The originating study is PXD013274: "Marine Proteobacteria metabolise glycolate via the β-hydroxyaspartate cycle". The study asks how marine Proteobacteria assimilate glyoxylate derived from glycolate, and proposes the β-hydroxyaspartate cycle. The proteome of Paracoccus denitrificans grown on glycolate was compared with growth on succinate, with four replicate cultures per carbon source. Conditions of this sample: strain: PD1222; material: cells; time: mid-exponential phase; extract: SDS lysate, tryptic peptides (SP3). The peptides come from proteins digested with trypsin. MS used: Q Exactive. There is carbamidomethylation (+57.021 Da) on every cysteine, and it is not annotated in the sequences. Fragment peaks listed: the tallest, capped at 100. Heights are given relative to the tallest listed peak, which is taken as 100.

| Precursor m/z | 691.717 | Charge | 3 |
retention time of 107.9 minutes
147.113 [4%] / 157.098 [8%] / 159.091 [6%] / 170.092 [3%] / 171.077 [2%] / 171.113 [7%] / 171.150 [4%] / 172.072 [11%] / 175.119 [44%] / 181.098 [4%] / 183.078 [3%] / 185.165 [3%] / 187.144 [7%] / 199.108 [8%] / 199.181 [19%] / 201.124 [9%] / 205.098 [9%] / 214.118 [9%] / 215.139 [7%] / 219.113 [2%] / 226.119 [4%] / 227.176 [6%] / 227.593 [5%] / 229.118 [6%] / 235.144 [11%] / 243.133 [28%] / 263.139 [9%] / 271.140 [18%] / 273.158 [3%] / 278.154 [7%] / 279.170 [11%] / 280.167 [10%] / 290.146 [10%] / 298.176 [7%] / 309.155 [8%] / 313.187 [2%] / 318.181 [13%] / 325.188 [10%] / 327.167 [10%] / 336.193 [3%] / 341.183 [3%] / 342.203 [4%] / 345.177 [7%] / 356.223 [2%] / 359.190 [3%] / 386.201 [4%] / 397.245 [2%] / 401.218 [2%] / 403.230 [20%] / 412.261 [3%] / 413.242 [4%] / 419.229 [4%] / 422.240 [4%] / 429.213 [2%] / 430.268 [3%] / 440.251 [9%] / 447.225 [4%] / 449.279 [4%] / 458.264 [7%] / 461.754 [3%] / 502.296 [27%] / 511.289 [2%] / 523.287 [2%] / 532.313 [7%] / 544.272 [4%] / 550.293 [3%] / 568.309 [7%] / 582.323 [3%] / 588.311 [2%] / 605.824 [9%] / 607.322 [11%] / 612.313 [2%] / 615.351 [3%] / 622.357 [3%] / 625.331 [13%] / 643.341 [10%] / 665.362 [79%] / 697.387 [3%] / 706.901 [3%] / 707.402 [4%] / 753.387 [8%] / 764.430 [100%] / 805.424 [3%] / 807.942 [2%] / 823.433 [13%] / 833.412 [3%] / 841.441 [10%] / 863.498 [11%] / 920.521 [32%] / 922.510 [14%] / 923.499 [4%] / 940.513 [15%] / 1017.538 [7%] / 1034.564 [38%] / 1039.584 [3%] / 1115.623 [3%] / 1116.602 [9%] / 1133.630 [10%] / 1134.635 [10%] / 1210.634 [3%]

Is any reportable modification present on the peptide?
No, none to report.

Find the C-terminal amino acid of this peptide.
R, that is, arginine.

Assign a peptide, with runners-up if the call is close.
{"VGSTIGGAPTVVNGVVYVLDR": "almost certain, 99%"}

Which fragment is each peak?
b2: 157.098
internal-IG: 171.113
internal-NG: 172.072
y1: 175.119
internal-PT-H2O: 181.098
internal-TI-CO: 187.144
internal-PT: 199.108
internal-TV: 201.124
internal-VN: 214.118
internal-TI: 215.139
b3-H2O: 226.119
internal-LD: 229.118
internal-VY-CO: 235.144
internal-VY: 263.139
internal-VNG: 271.140
internal-PTV-H2O: 280.167
y2: 290.146
internal-PTV: 298.176
internal-VVN: 313.187
b4-H2O: 327.167
b4: 345.177
internal-GSTI: 359.190
y3-NH3: 386.201
internal-PTVV: 397.245
y3: 403.230
internal-GVVY: 419.229
a5: 430.268
b5-H2O: 440.251
b5: 458.264
y4: 502.296
internal-PTVVN: 511.289
internal-PTVVNG: 568.309
b8-H2O: 625.331
b8: 643.341
y5: 665.362
y13-H2O++: 706.901
y13-H2O++ isotope: 707.402
y6: 764.430
b10-H2O: 823.433
b10: 841.441
y7: 863.498
y8: 920.521
b11: 940.513
y9-NH3: 1017.538
y9: 1034.564
b12: 1039.584
y10-H2O: 1115.623
y10-NH3: 1116.602
y10: 1133.630
y10 isotope: 1134.635
b14: 1210.634

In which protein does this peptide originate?
Pyrrolo-quinoline quinone (Pden_2426, A1B4R9), residues 186 to 206.

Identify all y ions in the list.
y1, y2, y3, y4, y5, y6, y7, y8, y9 and y10.

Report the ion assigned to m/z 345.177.
m/z 345.177 = b4; the first 4 residues (VGST), charge 1+.

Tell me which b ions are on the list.
b2, b4, b5, b8, b10, b11, b12 and b14.